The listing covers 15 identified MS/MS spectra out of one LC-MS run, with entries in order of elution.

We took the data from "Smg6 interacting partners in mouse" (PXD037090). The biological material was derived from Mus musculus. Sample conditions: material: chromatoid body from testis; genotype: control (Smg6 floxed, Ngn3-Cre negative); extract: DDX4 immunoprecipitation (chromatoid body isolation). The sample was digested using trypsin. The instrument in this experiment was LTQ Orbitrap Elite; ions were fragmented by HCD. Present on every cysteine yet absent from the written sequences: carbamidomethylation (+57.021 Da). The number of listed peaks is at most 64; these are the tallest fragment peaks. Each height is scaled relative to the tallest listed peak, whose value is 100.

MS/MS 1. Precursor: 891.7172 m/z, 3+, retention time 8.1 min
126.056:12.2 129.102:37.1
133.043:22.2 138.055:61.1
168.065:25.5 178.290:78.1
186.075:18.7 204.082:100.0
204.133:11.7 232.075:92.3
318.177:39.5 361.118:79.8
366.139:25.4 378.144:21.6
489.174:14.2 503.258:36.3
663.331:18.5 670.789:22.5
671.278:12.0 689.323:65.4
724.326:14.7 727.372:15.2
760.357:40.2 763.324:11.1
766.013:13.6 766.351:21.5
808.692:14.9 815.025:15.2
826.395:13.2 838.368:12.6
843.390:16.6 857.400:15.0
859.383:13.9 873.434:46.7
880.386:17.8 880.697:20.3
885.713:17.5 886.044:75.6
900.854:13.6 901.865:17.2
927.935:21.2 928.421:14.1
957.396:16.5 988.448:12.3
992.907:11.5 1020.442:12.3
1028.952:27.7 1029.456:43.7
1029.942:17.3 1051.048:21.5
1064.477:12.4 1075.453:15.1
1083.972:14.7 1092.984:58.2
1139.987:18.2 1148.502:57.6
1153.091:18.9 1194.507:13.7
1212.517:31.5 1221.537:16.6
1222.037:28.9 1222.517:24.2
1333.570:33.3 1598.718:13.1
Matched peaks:
204.13	y(2)
318.18	y(4)
503.26	y(6)
689.32	y(8)
760.36	y(9)
873.43	y(10)
1148.50	y(12)
1333.57	y(14)
1598.72	y(16)
927.94	y(18) 2+
1028.95	y(20) 2+
1064.48	y(21) 2+
1092.98	y(22) 2+
1221.54	y(24) 2+
838.37	y(25) 3+
232.08	b(2)
361.12	b(3)
489.17	b(4)
1075.45	b(10)
1212.52	b(11)
670.79	b(12) 2+
763.32	b(14) 2+
900.85	b(16) 2+
957.40	b(17) 2+
992.91	b(18) 2+
129.10	y(1)-H2O
1020.44	y(20)-NH3 2+
1083.97	y(22)-H2O 2+
1194.51	b(11)-H2O
133.04	a(1)
204.08	a(2)
885.71	precursor-H2O 3+
886.04	precursor-NH3 3+
1029.46	y(20) 2+ iso1
1222.04	y(24) 2+ iso1
Leading candidate: CAEQGASDKQHQGQCDLAGEGQGGGK, probability 99%
Monoisotopic mass: 2672.1303 Da; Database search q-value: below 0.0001; Taxon: Mus musculus

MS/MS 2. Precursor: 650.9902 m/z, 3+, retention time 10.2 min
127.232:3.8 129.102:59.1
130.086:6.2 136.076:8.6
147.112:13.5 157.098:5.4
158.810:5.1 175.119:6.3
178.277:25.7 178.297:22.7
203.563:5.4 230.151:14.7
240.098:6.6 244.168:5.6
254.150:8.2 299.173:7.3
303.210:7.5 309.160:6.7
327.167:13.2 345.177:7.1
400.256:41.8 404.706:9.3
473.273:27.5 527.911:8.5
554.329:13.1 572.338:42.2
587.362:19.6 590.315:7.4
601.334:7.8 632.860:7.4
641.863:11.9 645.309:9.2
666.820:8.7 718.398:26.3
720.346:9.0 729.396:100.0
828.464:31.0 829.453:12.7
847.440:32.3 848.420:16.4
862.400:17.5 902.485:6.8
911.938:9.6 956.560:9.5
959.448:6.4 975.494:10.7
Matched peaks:
147.11	y(1)
303.21	y(2)
587.36	y(5)
718.40	y(6)
847.44	y(7)
975.49	y(8)
862.40	y(14) 2+
911.94	y(15) 2+
720.35	b(6)
129.10	y(1)-H2O
130.09	y(1)-NH3
959.45	b(8)-NH3
645.31	precursor-NH3 3+
Leading candidate: KVMMETQQQEMANVRK, probability 99%
Monoisotopic mass: 1949.9485 Da; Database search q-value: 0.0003; Taxon: Mus musculus

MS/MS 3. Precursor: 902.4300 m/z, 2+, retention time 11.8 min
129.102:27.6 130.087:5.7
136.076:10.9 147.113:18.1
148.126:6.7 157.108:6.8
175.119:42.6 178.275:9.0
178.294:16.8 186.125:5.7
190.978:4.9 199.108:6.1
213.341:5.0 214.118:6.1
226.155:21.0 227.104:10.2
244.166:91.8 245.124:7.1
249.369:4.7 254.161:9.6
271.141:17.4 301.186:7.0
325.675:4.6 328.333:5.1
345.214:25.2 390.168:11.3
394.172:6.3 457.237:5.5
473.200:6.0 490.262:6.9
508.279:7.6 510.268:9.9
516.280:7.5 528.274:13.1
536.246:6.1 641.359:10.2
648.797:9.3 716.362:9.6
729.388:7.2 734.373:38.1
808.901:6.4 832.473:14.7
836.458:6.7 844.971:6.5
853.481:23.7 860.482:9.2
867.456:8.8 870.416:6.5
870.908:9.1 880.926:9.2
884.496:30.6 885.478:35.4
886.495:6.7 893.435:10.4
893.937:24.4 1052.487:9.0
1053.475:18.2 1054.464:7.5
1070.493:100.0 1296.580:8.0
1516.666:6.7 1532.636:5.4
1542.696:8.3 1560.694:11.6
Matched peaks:
147.11	y(1)
244.17	y(2)
345.21	y(3)
508.28	y(4)
734.37	y(6)
254.16	b(2)
1070.49	b(8)
1296.58	b(10)
648.80	b(10) 2+
1560.69	b(12)
129.10	y(1)-H2O
130.09	y(1)-NH3
226.16	y(2)-H2O
490.26	y(4)-H2O
716.36	y(6)-H2O
1052.49	b(8)-H2O
1053.48	b(8)-NH3
1542.70	b(12)-H2O
893.44	precursor-H2O 2+
199.11	internal TP
227.10	internal PE
390.17	internal PEY
136.08	Imm-Y
Leading candidate: RPKEEEWDPEYTPK, probability 90%
Monoisotopic mass: 1802.8475 Da; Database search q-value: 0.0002; Taxon: Mus musculus

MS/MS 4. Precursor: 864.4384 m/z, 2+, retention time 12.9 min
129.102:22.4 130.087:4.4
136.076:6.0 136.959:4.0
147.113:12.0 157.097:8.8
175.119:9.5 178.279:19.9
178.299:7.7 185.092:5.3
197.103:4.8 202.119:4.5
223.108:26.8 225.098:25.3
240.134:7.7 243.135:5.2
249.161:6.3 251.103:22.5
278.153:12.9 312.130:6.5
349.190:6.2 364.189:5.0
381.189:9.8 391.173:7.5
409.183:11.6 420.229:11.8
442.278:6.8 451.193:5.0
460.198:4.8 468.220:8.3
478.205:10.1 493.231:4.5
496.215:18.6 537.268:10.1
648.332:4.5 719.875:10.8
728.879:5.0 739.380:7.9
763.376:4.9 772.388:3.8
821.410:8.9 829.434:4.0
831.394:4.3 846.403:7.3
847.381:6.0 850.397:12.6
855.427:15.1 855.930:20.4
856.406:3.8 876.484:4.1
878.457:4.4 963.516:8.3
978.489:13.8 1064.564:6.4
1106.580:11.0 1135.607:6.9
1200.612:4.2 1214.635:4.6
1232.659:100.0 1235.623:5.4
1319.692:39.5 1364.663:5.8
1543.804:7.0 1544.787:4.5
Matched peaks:
175.12	y(1)
442.28	y(4)
876.48	y(8)
963.52	y(9)
1064.56	y(10)
1135.61	y(11)
1232.66	y(12)
1319.69	y(13)
728.88	y(14) 2+
1543.80	y(15)
772.39	y(15) 2+
185.09	b(2)
409.18	b(4)
496.22	b(5)
1214.64	y(12)-H2O
719.88	y(14)-H2O 2+
391.17	b(4)-H2O
478.21	b(5)-H2O
157.10	a(2)
381.19	a(4)
468.22	a(5)
855.43	precursor-H2O 2+
855.93	precursor-NH3 2+
197.10	internal SH-CO
225.10	internal SH
312.13	internal SHS
136.08	Imm-Y
Leading candidate: SPSHSPATSASYIGPIR, probability 99%
Monoisotopic mass: 1726.8638 Da; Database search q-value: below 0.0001; Taxon: Mus musculus
Likely co-fragmented peptide: SYIEEKKSDLDAAMK/2 at m/z 864.43, with y(1) 147.11, b(2) 251.10, y(2) 278.15, y(3) 349.19, b(3) 364.19, y(4) 420.23, b(4) 493.23, y(8) 850.40, b(7) 878.46, y(9) 978.49, y(10) 1106.58, y(11) 1235.62, y(12) 1364.66

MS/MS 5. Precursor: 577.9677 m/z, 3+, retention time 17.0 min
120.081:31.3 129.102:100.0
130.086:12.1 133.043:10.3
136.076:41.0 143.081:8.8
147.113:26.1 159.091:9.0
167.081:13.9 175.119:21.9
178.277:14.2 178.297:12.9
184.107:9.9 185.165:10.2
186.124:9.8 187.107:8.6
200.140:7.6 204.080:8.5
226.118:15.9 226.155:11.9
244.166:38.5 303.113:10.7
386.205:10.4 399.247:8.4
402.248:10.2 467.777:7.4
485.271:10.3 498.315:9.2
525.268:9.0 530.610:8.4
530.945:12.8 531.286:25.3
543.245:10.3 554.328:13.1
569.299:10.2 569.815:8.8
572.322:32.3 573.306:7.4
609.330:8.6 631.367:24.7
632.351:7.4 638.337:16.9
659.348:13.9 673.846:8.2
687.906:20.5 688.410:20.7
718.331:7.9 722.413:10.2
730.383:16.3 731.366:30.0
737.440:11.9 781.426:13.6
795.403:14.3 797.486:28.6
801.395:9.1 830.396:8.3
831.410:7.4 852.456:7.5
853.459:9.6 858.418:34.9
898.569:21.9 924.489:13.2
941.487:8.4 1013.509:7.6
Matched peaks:
147.11	y(1)
638.34	y(6)
801.40	y(7)
858.42	y(8)
673.85	y(12) 2+
731.37	y(13) 2+
795.40	y(14) 2+
530.61	y(14) 3+
143.08	b(2)
386.21	b(4)
485.27	b(5)
632.35	b(6)
129.10	y(1)-H2O
130.09	y(1)-NH3
120.08	Imm-F
136.08	Imm-Y
530.95	y(14) 3+ iso1
Leading candidate: AAKDVFNKGYGFGMVK, probability 99%
Monoisotopic mass: 1730.8814 Da; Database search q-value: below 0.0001; Taxon: Mus musculus

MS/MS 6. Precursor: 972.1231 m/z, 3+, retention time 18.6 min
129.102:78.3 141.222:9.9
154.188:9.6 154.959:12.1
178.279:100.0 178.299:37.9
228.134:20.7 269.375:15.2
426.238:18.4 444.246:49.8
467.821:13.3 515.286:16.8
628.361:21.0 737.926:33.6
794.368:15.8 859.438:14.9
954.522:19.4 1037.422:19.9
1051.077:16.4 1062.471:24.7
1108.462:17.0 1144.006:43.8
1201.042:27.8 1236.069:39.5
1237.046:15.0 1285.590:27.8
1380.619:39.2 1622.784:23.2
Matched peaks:
1037.42	y(9)
1108.46	y(10)
1380.62	y(13)
1062.47	y(19) 2+
1144.01	y(20) 2+
1236.07	y(22) 2+
1285.59	y(23) 2+
444.25	b(4)
515.29	b(5)
628.36	b(6)
426.24	b(4)-H2O
228.13	internal QV
Leading candidate: SEKVALYCDQVLQGSKAEDAEEAMSR, probability 90%
Monoisotopic mass: 2913.3484 Da; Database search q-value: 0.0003; Taxon: Mus musculus

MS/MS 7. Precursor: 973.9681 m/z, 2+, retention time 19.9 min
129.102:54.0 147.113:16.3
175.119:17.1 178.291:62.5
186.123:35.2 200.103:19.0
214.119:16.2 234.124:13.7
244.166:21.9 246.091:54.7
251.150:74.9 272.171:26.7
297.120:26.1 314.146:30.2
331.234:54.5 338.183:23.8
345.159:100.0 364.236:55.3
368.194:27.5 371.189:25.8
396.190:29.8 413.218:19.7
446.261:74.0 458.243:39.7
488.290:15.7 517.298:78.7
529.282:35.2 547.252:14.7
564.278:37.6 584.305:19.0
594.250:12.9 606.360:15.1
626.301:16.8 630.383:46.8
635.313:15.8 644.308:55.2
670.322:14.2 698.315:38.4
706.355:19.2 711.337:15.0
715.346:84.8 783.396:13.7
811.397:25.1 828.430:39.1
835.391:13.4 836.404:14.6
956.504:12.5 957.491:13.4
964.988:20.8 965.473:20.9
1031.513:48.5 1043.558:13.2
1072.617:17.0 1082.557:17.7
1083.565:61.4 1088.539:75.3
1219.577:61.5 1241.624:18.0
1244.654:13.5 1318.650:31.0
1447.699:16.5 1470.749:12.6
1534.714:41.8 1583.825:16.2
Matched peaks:
175.12	y(1)
338.18	y(2)
564.28	y(4)
635.31	y(5)
706.36	y(6)
835.39	y(7)
1031.51	y(9)
1088.54	y(10)
1219.58	y(11)
1318.65	y(12)
1447.70	y(13)
1534.71	y(14)
200.10	b(2)
314.15	b(3)
413.22	b(4)
547.25	y(4)-NH3
715.35	y(13)-H2O 2+
297.12	b(3)-NH3
396.19	b(4)-NH3
711.34	b(7)-NH3
Leading candidate: QANVSEVMGPVEAAPEYR, probability 99%
Monoisotopic mass: 1945.9204 Da; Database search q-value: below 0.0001; Taxon: Mus musculus
Likely co-fragmented peptide: LHIIEVGTPPTGNQPFPK/2 at m/z 973.03, with y(1) 147.11, y(2) 244.17, b(2) 251.15, b(3) 364.24, y(4) 488.29, b(5) 606.36, y(10) 1082.56

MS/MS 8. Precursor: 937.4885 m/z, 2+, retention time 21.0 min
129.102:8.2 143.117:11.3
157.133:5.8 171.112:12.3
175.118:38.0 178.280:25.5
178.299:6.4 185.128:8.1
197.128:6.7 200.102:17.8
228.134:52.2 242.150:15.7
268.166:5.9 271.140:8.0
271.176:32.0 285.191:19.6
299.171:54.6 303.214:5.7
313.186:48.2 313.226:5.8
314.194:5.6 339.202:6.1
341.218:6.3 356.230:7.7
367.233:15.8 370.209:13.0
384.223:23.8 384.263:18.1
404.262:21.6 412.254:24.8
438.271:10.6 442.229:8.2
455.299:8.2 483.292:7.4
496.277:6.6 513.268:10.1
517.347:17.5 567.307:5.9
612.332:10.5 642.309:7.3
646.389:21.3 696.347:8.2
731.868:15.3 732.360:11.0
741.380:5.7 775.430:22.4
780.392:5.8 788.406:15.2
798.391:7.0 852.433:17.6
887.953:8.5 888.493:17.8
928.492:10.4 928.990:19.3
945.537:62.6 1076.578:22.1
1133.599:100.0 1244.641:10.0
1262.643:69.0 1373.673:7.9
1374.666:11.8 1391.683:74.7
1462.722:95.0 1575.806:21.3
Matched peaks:
175.12	y(1)
303.21	y(2)
404.26	y(3)
517.35	y(4)
646.39	y(5)
775.43	y(6)
945.54	y(8)
1076.58	y(9)
1133.60	y(10)
567.31	y(10) 2+
1262.64	y(11)
1391.68	y(12)
696.35	y(12) 2+
1462.72	y(13)
731.87	y(13) 2+
1575.81	y(14)
788.41	y(14) 2+
852.43	y(16) 2+
887.95	y(17) 2+
171.11	b(2)
228.13	b(3)
299.17	b(4)
412.25	b(5)
483.29	b(6)
612.33	b(7)
741.38	b(8)
798.39	b(9)
1244.64	y(11)-H2O
1373.67	y(12)-H2O
1374.67	y(12)-NH3
780.39	b(9)-H2O
143.12	a(2)
271.18	a(4)
384.26	a(5)
455.30	a(6)
928.49	precursor-H2O 2+
157.13	internal AL-CO
185.13	internal AL
200.10	internal AGA
242.15	internal GAL
313.19	internal AGAL
928.99	precursor-H2O 2+ iso1
Leading candidate: VAGALAEEGMGLEEITKR, probability 99%
Monoisotopic mass: 1872.9615 Da; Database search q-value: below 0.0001; Taxon: Mus musculus

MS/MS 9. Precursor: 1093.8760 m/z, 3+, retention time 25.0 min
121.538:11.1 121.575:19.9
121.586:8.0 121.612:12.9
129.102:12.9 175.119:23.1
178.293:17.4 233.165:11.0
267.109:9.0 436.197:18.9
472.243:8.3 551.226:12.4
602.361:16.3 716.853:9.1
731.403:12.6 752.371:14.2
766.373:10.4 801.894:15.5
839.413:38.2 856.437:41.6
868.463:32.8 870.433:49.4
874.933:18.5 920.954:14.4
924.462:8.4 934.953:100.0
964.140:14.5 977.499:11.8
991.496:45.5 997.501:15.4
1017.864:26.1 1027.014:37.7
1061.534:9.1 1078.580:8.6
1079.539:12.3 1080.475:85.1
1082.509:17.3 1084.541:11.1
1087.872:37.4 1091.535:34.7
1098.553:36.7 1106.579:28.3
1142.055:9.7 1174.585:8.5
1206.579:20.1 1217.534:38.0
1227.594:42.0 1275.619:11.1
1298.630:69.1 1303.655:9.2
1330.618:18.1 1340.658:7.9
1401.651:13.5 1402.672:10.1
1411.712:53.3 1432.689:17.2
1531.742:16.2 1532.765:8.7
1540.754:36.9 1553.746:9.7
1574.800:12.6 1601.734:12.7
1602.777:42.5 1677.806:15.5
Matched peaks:
175.12	y(1)
602.36	y(5)
731.40	y(6)
868.46	y(7)
997.50	y(8)
1098.55	y(9)
1227.59	y(10)
1298.63	y(11)
1411.71	y(12)
1540.75	y(13)
1677.81	y(14)
839.41	y(14) 2+
874.93	y(15) 2+
924.46	y(16) 2+
1174.59	y(20) 2+
964.14	y(24) 3+
1061.53	b(8)
1303.66	b(10)
1432.69	b(11)
716.85	b(11) 2+
1531.74	b(12)
766.37	b(12) 2+
1602.78	b(13)
801.89	b(13) 2+
870.43	b(14) 2+
934.95	b(15) 2+
991.50	b(16) 2+
1027.01	b(17) 2+
1091.54	b(18) 2+
1142.06	b(19) 2+
1206.58	b(20) 2+
1330.62	b(22)-H2O 2+
233.17	a(2)
1574.80	a(13)
1087.87	precursor-H2O 3+
267.11	internal HE
Leading candidate: FLEERKEELEEVAHELAETEHENTVLR, probability 99%
Monoisotopic mass: 3278.6055 Da; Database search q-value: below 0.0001

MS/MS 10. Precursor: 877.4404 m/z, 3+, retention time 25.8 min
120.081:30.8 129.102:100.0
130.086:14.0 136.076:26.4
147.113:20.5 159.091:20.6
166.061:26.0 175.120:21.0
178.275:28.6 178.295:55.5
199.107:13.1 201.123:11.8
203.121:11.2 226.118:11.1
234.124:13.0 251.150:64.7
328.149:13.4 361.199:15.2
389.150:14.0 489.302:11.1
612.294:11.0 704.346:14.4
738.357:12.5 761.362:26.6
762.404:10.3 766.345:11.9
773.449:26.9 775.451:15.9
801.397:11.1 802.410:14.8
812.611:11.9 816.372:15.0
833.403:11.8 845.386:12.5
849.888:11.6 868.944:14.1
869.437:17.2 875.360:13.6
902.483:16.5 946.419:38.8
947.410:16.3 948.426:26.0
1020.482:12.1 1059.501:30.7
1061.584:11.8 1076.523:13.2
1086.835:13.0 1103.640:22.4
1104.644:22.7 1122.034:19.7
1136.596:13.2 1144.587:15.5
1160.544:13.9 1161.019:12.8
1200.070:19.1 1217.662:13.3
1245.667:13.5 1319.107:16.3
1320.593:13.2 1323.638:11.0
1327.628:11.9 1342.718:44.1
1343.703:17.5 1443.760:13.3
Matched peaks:
147.11	y(1)
489.30	y(4)
773.45	y(7)
902.48	y(8)
1245.67	y(11)
1342.72	y(12)
1443.76	y(13)
875.36	b(8)
946.42	b(9)
1059.50	b(10)
1122.03	b(21) 2+
129.10	y(1)-H2O
130.09	y(1)-NH3
328.15	internal PTE
159.09	Imm-W
Leading candidate: GAEGKDMWALQTPTELEGNITQIK, probability 90%
Monoisotopic mass: 2629.3058 Da; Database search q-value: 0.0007; Taxon: Mus musculus

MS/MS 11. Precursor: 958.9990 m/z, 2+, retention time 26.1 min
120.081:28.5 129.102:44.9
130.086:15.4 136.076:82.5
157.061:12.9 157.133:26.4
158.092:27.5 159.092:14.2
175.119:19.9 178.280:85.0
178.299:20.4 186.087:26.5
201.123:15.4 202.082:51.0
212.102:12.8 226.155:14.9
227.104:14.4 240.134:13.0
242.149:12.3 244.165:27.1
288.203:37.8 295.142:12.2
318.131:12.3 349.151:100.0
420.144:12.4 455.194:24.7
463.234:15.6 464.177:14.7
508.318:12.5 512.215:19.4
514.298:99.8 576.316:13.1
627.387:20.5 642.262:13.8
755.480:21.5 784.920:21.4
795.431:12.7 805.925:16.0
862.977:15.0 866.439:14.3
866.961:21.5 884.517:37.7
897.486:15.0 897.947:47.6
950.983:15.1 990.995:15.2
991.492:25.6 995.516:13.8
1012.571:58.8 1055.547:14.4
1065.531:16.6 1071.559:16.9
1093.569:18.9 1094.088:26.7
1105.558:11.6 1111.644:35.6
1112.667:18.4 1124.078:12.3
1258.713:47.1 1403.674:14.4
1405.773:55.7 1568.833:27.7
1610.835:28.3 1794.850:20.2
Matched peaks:
175.12	y(1)
288.20	y(2)
514.30	y(4)
627.39	y(5)
755.48	y(6)
884.52	y(7)
1012.57	y(8)
1111.64	y(9)
1258.71	y(10)
1405.77	y(11)
1568.83	y(12)
784.92	y(12) 2+
186.09	b(2)
349.15	b(3)
512.22	b(4)
1403.67	b(11)
642.26	b(5)-NH3
158.09	a(2)
227.10	internal PE
295.14	internal FF
120.08	Imm-F
136.08	Imm-Y
Leading candidate: NAYYFFVQEKIPELR, probability 99%
Monoisotopic mass: 1915.9832 Da; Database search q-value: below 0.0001; Taxon: Mus musculus

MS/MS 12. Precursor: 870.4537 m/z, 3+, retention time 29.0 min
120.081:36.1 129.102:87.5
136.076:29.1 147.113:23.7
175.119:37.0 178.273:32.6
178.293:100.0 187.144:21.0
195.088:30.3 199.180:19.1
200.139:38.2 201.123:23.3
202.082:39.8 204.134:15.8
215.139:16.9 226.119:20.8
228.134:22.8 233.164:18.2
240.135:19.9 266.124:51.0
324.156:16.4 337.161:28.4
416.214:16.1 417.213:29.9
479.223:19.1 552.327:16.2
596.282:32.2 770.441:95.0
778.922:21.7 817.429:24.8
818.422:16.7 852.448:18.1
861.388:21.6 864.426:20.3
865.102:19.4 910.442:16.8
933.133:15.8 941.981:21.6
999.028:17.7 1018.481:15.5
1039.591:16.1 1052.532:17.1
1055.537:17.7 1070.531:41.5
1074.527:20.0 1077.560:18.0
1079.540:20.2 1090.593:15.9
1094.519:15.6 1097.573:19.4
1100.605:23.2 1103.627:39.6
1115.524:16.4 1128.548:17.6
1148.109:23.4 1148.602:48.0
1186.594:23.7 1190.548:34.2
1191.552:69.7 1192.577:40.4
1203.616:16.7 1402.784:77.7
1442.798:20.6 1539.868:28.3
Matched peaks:
147.11	y(1)
204.13	y(2)
416.21	y(4)
1115.52	y(10)
941.98	y(17) 2+
1090.59	y(20) 2+
1148.11	y(21) 2+
202.08	b(2)
1097.57	b(20) 2+
1203.62	b(22) 2+
129.10	y(1)-H2O
1148.60	y(21) 2+ iso1
Leading candidate: SNIDALLGRLEQIAEEQKANPDGK, probability 90%
Monoisotopic mass: 2608.3457 Da; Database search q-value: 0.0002; Taxon: Mus musculus

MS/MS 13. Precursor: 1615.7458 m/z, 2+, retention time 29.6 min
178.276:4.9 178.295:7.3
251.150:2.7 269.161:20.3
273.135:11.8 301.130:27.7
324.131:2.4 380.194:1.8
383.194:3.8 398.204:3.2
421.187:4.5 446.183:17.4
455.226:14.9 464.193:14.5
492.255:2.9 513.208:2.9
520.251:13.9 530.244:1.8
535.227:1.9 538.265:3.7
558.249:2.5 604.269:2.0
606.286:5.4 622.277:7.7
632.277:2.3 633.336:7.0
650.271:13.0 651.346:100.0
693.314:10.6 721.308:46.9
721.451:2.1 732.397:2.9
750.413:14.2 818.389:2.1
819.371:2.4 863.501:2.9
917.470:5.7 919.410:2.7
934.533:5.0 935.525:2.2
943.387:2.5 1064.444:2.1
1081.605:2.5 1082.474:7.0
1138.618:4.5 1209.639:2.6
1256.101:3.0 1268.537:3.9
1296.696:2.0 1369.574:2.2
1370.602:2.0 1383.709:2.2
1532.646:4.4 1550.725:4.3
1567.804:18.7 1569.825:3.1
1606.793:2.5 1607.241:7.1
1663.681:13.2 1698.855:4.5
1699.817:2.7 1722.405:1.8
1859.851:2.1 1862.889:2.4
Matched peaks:
269.16	y(2)
398.20	y(3)
455.23	y(4)
651.35	y(6)
750.41	y(7)
863.50	y(8)
934.53	y(9)
1081.61	y(10)
1138.62	y(11)
1296.70	y(13)
1383.71	y(14)
1567.80	y(16)
1698.86	y(17)
301.13	b(2)
464.19	b(3)
650.27	b(4)
721.31	b(5)
919.41	b(7)
1082.47	b(8)
1268.54	b(10)
1369.57	b(11)
1532.65	b(12)
1663.68	b(13)
251.15	y(2)-H2O
380.19	y(3)-H2O
633.34	y(6)-H2O
732.40	y(7)-H2O
446.18	b(3)-H2O
273.14	a(2)
622.28	a(4)
693.31	a(5)
1607.24	precursor-NH3 2+
324.13	internal GEH
383.19	internal PVGE
421.19	internal YWA
520.25	internal PVGEH
Leading candidate: HYYWAPTYGETYMPSSSAGFALVPVGEHL, probability 99%
Monoisotopic mass: 3229.4855 Da; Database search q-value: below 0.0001; Taxon: Mus musculus

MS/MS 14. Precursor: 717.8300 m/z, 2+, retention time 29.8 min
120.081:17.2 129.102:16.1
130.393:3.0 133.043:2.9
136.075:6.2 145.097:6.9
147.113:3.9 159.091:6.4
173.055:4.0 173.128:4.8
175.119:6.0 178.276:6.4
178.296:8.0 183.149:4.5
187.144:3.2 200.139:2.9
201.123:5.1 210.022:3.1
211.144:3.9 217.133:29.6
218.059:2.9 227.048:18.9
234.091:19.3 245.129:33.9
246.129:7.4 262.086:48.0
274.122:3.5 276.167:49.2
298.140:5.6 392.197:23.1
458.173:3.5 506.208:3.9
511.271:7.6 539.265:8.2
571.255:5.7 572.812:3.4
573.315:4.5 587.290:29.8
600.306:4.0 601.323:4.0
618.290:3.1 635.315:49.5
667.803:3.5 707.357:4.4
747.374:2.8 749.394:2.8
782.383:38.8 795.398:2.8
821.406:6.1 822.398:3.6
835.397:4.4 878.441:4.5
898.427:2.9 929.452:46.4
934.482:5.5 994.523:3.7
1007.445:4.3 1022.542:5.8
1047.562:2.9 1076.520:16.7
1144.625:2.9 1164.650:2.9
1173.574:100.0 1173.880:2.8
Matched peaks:
175.12	y(1)
276.17	y(2)
635.32	y(5)
782.38	y(6)
929.45	y(7)
1076.52	y(8)
1173.57	y(9)
587.29	y(9) 2+
262.09	b(2)
506.21	b(4)
618.29	y(5)-NH3
234.09	a(2)
217.13	internal PF-CO
245.13	internal PF
392.20	internal PFF
539.27	internal PFFF
120.08	Imm-F
133.04	Imm-C(cam)
Leading candidate: TCPFFFPFDTR, probability 99%
Monoisotopic mass: 1433.6438 Da; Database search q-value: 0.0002; Taxon: Mus musculus

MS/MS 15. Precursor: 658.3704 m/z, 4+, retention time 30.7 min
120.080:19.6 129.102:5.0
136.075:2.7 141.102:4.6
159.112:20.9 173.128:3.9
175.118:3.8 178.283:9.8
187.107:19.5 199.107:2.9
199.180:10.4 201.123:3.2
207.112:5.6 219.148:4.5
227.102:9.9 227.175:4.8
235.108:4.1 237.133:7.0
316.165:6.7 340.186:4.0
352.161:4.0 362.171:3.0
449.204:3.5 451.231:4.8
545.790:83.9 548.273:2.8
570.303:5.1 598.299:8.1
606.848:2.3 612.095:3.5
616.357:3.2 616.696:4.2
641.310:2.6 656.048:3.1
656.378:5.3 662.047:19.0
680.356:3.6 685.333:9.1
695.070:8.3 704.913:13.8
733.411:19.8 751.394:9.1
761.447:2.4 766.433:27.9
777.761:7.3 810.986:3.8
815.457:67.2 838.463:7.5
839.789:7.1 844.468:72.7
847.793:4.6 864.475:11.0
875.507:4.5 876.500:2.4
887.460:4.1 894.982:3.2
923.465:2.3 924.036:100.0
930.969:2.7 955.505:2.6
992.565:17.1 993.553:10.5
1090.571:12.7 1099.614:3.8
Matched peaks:
175.12	y(1)
606.85	y(10) 2+
656.38	y(11) 2+
704.91	y(12) 2+
761.45	y(13) 2+
810.99	y(14) 2+
875.51	y(15) 2+
924.04	y(16) 2+
616.36	y(16) 3+
992.57	y(17) 2+
662.05	y(17) 3+
695.07	y(18) 3+
1099.61	y(19) 2+
733.41	y(19) 3+
766.43	y(20) 3+
815.46	y(21) 3+
844.47	y(22) 3+
187.11	b(2)
548.27	b(5)
316.17	b(3)-H2O
159.11	a(2)
199.11	internal PE-CO
207.11	internal SF-CO
227.10	internal PE
235.11	internal SF
237.13	internal VH
352.16	internal DVH
362.17	internal FVD
449.20	internal SFVD
451.23	internal VDVH
120.08	Imm-F
616.70	y(16) 3+ iso1
Leading candidate: VSFVDVHPEVIPVQLWGLVGQRR, probability 99%
Monoisotopic mass: 2629.4493 Da; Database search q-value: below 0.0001; Taxon: Mus musculus